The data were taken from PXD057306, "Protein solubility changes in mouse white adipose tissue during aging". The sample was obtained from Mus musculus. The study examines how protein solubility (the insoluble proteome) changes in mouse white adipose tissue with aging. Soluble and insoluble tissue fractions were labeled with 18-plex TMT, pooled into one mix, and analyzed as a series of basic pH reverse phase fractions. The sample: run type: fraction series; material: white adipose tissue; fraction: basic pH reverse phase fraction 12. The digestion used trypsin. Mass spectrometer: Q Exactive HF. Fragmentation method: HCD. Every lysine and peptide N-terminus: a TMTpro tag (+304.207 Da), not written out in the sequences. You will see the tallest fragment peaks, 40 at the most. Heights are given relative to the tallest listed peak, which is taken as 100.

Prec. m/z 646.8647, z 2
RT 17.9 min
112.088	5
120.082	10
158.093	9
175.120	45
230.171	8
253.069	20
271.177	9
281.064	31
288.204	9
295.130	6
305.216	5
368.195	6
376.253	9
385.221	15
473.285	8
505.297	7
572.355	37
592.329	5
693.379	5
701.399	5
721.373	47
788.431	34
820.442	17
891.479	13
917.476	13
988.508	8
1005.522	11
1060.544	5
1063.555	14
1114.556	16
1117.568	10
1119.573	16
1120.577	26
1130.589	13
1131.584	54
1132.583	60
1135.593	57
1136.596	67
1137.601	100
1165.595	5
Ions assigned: y1 (175.120) | y2 (288.204) | y4 (473.285) | y5 (572.355) | y6 (701.399) | y7 (788.431) | y8 (917.476) | b1 (376.253) | b2 (505.297) | b3 (592.329) | b4 (721.373) | b5 (820.442) | b6 (891.479) | b7 (1005.522) | y1-NH3 (158.093) | y2-NH3 (271.177) | y3-NH3 (385.221) | a4 (693.379) | R-NH3 immonium (112.088) | tag ion (305.216)
Assignment: AESEVANLR [99%]
Molecular formula: C48[13C]7H94N14[15N]2O19; Taxon: Mus musculus; Precursor neutral mass: 1291.715 Da; Residues whose order the peaks leave open: none